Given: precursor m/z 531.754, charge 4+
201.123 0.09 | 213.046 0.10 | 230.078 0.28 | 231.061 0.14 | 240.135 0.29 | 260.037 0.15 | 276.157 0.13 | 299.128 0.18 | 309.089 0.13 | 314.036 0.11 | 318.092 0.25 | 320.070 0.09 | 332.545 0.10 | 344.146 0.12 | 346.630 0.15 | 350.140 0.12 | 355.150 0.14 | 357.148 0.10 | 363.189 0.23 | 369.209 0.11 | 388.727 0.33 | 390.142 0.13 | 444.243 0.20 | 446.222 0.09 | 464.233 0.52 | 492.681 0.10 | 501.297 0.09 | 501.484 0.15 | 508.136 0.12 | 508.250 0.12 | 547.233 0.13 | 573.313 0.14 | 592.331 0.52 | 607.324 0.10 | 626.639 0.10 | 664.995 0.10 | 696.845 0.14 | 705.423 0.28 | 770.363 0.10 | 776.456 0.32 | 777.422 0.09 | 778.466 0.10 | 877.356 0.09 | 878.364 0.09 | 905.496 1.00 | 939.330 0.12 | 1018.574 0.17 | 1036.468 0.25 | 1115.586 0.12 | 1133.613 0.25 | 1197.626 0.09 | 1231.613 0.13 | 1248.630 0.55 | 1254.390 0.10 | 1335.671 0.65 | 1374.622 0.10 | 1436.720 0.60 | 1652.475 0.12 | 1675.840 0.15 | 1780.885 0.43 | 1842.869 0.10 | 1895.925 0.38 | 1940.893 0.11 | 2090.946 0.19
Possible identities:
* DNNSEKTSDDIEALKTSEK [confident]
Formula: C85H142N24O39 | Monoisotopic mass: 2122.9866 Da | Explained intensity: 59% | Backbone bonds with an ion: 14 of 18 | Precursor neutral mass: 2122.987 Da
Peaks accounted for:
mz,ion
905.496,y8
1335.671,y12
1436.720,y13
1248.630,y11
592.331,y5
464.233,y4
1780.885,y16
388.727,y7^2
776.456,y7
705.423,y6
230.078,b2
318.092,internal-SDD
1133.613,y10
363.189,y3
444.243,y8-18^2
1018.574,y9
1675.840,y15-18
231.061,internal-DD
1231.613,y11-17
276.157,y2
344.146,internal-DDI
1115.586,y10-18
446.222,y4-18

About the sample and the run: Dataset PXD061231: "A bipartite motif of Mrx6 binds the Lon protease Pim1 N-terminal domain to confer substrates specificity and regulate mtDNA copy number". Sample organism: Saccharomyces cerevisiae. Conditions of this sample: material: mitochondria. Enzyme: trypsin. MS instrument: impact II. Processing: isotope clusters collapsed and converted to charge 1; other peaks left as measured.